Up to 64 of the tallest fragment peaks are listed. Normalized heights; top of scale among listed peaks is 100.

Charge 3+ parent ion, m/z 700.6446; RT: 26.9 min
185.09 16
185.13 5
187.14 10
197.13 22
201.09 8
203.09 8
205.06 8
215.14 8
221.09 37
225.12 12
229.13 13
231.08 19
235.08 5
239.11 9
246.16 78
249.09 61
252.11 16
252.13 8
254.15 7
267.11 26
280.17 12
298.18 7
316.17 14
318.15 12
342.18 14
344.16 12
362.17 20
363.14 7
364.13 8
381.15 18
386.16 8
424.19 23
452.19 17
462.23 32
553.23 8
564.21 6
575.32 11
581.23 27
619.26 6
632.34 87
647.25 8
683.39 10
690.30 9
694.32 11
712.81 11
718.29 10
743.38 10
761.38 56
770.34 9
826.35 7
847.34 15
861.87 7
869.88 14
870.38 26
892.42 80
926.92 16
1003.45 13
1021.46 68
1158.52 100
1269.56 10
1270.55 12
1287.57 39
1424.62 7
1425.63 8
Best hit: M(+15.99)TIAENHEHEMEGLSEAR
Posterior probability: 0.99
Backbone bonds with an ion: 12 of 17; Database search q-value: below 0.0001; Source protein: Uncharacterized protein (LMXM_22_0730, E9AVQ7); Taxon: Leishmania mexicana; Residues whose order the peaks leave open: M1-T2, A4-N6, S15-E16, A17-R18
Peak identities: b2-CH4SO at 185.09; int. IA at 185.13; int. TI-CO at 187.14; int. TI-H2O at 197.13; int. AE at 201.09; int. TI at 215.14; a2 at 221.09; y2-NH3 at 229.13; b2-H2O at 231.08; int. HE-CO at 239.11; y2 at 246.16; b2 at 249.09; int. NH at 252.11; int. HE at 267.11; b3-CH4SO at 298.18; b3-H2O at 344.16; b3 at 362.17; int. ENH-H2O at 363.14; int. ENH at 381.15; int. AENH at 452.19; y4 at 462.23; y5 at 575.32; y6 at 632.34; y12^2 at 712.81; y7 at 761.38; y15^2 at 869.88; y15^2 iso1 at 870.38; y8 at 892.42; y9-H2O at 1003.45; y9 at 1021.46; y10 at 1158.52; y11-H2O at 1269.56; y11-NH3 at 1270.55; y11 at 1287.57; y12 at 1424.62; y12 iso1 at 1425.63

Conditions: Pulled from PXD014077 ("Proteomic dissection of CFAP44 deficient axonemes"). Sample origin: Leishmania mexicana MHOM/GT/2001/U1103. Conditions of this sample: strain: MHOM/GT/2001/U1103 Cas9 T7; material: flagellar skeletons (axonemes) of promastigotes; genotype: parental (Cas9 T7); extract: detergent- and salt-insoluble flagellar skeleton fraction. The digesting enzyme was trypsin. Data were collected with HCD fragmentation on Q Exactive.